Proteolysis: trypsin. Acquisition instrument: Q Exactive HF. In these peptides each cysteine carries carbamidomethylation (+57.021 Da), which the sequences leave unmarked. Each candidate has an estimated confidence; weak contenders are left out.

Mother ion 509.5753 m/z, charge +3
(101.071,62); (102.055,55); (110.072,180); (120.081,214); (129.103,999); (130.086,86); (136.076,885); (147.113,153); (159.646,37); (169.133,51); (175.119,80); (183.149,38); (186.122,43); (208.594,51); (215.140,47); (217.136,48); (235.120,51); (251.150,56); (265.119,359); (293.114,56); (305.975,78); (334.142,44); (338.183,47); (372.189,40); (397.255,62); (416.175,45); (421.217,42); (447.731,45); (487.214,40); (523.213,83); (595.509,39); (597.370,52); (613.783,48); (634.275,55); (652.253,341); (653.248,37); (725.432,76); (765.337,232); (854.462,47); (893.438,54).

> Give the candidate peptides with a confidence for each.
DGKDAFKIECMGR
How sure: almost certain

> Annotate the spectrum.
175.12 [y1], 523.21 [y4], 652.25 [y5], 765.34 [y6], 893.44 [y7], 613.78 [y10(2+)], 416.18 [b4], 208.59 [b4(2+)], 487.21 [b5], 634.28 [b6], 334.14 [int(DAF)], 372.19 [int(GKDA)], 102.06 [imm. E], 120.08 [imm. F]

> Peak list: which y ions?
y1, y4, y5, y6, y7 and y10.

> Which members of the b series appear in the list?
b4, b5 and b6.

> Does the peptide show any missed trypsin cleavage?
2 found, after K3 and K7.

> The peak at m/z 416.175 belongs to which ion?
Assignment for m/z 416.175: b4, i.e. the first 4 residues (DGKD), charge 1+.